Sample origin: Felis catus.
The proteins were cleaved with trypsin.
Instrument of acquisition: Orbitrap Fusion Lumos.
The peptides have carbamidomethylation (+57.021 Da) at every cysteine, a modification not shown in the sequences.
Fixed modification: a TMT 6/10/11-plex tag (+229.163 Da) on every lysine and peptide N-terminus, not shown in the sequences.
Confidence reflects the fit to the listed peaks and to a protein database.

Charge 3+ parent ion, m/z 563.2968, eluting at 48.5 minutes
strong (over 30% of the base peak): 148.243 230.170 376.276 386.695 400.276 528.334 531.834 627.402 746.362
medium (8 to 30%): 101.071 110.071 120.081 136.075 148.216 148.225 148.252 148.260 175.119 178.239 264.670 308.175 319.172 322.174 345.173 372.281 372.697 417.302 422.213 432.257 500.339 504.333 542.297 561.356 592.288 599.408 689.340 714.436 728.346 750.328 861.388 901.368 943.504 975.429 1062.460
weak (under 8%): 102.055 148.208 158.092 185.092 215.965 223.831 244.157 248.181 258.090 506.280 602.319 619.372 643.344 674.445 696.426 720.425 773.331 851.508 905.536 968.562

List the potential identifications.
GLQVSNNGPCLGSR (almost certain)

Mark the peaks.
528.334,b3
746.362,y7
400.276,b2
230.170,tag ion
627.402,b4
689.340,y6
432.257,y4
319.172,y3
592.288,y5
345.173,y6++
714.436,b5
175.119,y1
599.408,a4
372.281,a2
728.346,y7-H2O
101.071,Q immonium
500.339,a3
696.426,b5-H2O
158.092,y1-NH3